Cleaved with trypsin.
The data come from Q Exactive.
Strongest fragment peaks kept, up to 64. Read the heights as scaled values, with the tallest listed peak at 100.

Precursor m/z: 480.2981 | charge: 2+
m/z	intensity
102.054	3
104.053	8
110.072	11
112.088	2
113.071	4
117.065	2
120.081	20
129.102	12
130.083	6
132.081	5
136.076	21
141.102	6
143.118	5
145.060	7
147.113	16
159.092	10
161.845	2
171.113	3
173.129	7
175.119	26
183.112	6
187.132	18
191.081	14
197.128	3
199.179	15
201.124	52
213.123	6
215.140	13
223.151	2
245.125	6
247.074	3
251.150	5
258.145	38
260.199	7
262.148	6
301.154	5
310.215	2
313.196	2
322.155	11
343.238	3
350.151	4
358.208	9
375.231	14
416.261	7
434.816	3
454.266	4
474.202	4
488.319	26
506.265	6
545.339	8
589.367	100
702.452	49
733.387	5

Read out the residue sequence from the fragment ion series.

Precursor: m/z 480.2981; charge: 2+; neutral mass: 958.582 Da.

Starting from water plus a proton (19.018), the y series reads from the C-terminus:
y1 175.119: +156.101 = R
y2 262.148: +87.029 = S
y3 375.231: +113.083 = L/I
y4 488.319: +113.088 = L/I
y5 589.367: +101.048 = T
y6 702.452: +113.085 = L/I
Taking the last y ion from MH+ leaves 257.14 = a gap that may be E + K, or R + T (this step gives no order)

In the b series, reading runs from the N-terminus and begins at a proton (1.007):
b2 145.060: +144.053 = a gap that may be G + S (this step gives no order)
b3 258.145: +113.085 = L/I

Putting the steps together: [144.053]LLTLLSR. This is not a full sequence. Read L as L or I.

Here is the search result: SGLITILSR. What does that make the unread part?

144.053: SG, 144.053 by calculation
Peptide mass: 958.581 Da (calculated).

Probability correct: 0.99
Peak annotations:
  112.088 R-17 immonium
  117.065 a2
  143.118 int GL-28
  145.060 b2
  171.113 int GL
  173.129 int LS-28
  175.119 y1
  183.112 int LS-18
  197.128 int IT-18
  201.124 int LS
  215.140 int IT
  245.125 y2-17
  258.145 b3
  262.148 y2
  358.208 y3-17
  375.231 y3
  454.266 b5-18
  488.319 y4
  589.367 y5
  702.452 y6